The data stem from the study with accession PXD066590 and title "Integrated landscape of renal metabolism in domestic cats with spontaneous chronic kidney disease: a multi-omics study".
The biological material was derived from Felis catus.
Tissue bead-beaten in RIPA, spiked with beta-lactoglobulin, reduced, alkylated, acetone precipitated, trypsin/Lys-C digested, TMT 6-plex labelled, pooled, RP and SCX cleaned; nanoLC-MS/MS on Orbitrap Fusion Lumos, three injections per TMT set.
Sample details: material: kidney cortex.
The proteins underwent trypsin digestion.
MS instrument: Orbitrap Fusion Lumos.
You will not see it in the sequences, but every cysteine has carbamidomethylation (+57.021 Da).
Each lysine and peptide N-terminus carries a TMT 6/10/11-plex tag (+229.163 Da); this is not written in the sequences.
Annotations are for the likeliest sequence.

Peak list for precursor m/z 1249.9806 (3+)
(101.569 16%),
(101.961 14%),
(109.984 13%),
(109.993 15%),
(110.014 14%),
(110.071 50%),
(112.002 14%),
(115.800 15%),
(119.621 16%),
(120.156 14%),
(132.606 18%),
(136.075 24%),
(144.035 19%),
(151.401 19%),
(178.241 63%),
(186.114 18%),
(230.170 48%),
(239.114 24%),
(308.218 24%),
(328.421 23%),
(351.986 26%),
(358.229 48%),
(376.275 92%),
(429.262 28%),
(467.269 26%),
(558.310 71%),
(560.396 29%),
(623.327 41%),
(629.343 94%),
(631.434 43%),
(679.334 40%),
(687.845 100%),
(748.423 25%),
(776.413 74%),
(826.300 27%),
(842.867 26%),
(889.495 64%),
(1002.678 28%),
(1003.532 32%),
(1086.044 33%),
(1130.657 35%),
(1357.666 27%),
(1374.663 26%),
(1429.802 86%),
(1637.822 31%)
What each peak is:
376.28 y_1 +K
560.40 y_3 +AI
631.43 y_4 +A
1130.66 y_9
1429.80 y_12 +PTT
358.23 b_1 +Q
429.26 b_2 +A
558.31 b_3 +E
629.34 b_4 +A
776.41 b_5 +F
889.50 b_6 +L
1003.53 b_7 +N
1374.66 b_10 +NQE
1357.67 b_10-17
1086.04 b_17-17^2
239.11 internal HT
110.07 immonium H
136.08 immonium Y
230.17 tag ion
Peptide matches:
* QAEAFLNNQEYVLAHTEMPTTLEGAEAAIK (0.90)
PTMs: only the fixed ones; Molecular formula: C160[13C]8H265N39[15N]2O53S; Matched intensity: 58%; Backbone bonds with an ion: 13 of 29; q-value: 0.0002; Observed mass: 3746.920 Da